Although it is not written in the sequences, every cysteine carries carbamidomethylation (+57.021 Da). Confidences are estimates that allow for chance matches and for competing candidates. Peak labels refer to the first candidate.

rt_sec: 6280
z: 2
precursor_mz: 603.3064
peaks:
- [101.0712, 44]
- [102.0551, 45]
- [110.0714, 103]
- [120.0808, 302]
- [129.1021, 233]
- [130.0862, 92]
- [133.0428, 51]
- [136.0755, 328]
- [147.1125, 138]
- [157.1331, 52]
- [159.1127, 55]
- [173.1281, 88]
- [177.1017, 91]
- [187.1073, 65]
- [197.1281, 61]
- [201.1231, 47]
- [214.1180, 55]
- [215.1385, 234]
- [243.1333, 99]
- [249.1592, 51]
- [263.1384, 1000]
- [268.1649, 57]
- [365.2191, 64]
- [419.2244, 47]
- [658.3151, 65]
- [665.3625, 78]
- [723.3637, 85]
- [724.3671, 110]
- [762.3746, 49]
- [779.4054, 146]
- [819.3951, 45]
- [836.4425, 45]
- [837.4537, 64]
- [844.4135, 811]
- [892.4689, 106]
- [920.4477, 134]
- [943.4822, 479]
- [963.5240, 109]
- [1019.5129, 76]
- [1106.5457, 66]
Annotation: 263.1384 = y2 +PF; 819.3951 = y7; 920.4477 = y8 +T; 1019.5129 = y9 +V; 1106.5457 = y10 +S; 187.1073 = b2 +VS; 844.4135 = b8; 943.4822 = b9 +V; 268.1649 = b3-H2O; 159.1127 = a2; 173.1281 = internal-VT-CO; 197.1281 = internal-VP; 201.1231 = internal-VT; 120.0808 = Imm-F
Possible sequences:
* VSVTARDDVPF - 0.90
Modifications: none
Theoretical neutral mass: 1204.6088 Da
Precursor error: -8.7 ppm
Explained intensity: 56%
Cleavages seen: 6 of 10
Protein match: Rap1 GTPase-activating protein 1 (RAP1GAP, P47736)
Species: Homo sapiens
Observed mass: 1204.598 Da
Residues whose order the peaks leave open: A5-D8, P10-F11

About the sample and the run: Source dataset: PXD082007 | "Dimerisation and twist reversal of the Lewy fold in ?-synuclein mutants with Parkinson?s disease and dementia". The sample under study is from Homo sapiens. Experimental condition: material: brain; extract: sarkosyl-insoluble fraction; method: label-free LC-MS/MS, Q Exactive Plus. Cleavage enzyme: trypsin. The peptide ions were fragmented by HCD.